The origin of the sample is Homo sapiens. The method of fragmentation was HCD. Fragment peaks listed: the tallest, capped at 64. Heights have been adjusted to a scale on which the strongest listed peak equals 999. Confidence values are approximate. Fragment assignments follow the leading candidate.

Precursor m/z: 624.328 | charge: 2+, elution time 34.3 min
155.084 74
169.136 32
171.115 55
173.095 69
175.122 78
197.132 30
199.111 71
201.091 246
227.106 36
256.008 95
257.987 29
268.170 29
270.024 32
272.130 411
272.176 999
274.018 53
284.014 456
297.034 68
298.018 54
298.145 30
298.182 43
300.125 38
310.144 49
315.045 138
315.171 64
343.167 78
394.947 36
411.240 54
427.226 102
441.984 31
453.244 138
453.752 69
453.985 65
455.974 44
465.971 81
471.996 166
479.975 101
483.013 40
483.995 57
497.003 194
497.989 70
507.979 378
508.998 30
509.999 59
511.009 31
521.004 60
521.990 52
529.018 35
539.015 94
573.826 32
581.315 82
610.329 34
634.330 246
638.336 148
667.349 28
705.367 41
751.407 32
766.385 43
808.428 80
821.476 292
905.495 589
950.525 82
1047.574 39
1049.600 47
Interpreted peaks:
| m/z | ion |
|---|---|
| 173.095 | a2 |
| 175.122 | y1 |
| 201.091 | b2 |
| 268.170 | int(PGL) |
| 272.130 | b3 |
| 272.176 | y2 |
| 310.144 | int(PPD) |
| 315.171 | a4 |
| 343.167 | b4 |
| 581.315 | y5 |
| 610.329 | b7 |
| 638.336 | y6 |
| 667.349 | b8 |
| 905.495 | y9 |
| 1047.574 | y11 |
Match: AEAAPGLGPPDPR 99%
Modifications: none; Monoisotopic mass: 1246.6306 Da; Share of listed intensity explained: 41%; Bonds covered: 7 of 12; Species: Homo sapiens